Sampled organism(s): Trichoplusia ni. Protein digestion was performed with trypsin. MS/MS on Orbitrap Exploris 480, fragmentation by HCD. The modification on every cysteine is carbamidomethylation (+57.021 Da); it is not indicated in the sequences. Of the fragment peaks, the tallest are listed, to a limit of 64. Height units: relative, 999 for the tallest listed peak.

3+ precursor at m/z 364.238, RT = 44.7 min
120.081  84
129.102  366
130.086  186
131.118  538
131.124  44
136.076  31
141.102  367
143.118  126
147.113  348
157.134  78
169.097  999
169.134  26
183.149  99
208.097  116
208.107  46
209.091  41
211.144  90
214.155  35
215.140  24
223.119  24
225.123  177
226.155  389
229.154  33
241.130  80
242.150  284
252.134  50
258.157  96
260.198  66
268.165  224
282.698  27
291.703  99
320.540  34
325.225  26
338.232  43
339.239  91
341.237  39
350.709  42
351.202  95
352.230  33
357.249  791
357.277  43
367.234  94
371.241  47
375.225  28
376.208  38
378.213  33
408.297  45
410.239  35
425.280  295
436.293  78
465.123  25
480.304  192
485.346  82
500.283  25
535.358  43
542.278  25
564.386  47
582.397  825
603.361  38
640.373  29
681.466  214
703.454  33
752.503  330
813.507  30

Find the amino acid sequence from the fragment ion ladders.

Precursor m/z 364.238 at 3+ works out to 1089.692 Da neutral mass.

y series, C-terminal residue first, counted from water plus a proton (19.018):
y1 147.113: +128.095 = K
y2 260.198: +113.085 = L/I
y3 357.249: +97.051 = P
y4 485.346: +128.097 = K
y5 582.397: +97.051 = P
y6 681.466: +99.069 = V
y7 752.503: +71.037 = A
How far from the last y ion to MH+? 338.20 = a stretch of undetermined residues

Series: b; read from: N-terminus; start: a proton (1.007):
b2 242.150: +241.143 = perhaps L/I + Q (order unknown)
b4 410.239: +168.089 = perhaps A + P (order unknown)

Given the precursor mass, the b ion at 242.150 and the y ion at 752.503 break bonds that are 97.05 apart: P

Sequence with mass gaps: <gap 241.143>PAVPKPLK. Mass does not tell L from I, so L stands for either.

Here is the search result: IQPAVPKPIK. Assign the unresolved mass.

241.143 = IQ (calculated 241.143)
Peptide mass: 1089.691 Da (calculated).

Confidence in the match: almost certain, 99%
Peak annotations: 129.102 [y1-H2O]; 130.086 [y1-NH3]; 141.102 [internal-PA-CO]; 147.113 [y1]; 169.097 [internal-PA]; 183.149 [internal-PI-CO]; 211.144 [internal-PI]; 214.155 [a2]; 225.123 [b2-NH3]; 226.155 [internal-PK]; 242.150 [b2]; 260.198 [y2]; 268.165 [internal-PAV]; 291.703 [y5++]; 325.225 [internal-VPK]; 339.239 [y3-H2O]; 341.237 [y6++]; 357.249 [y3]; 410.239 [b4]; 425.280 [y8++]; 436.293 [internal-PKPI]; 485.346 [y4]; 582.397 [y5]; 681.466 [y6]; 752.503 [y7]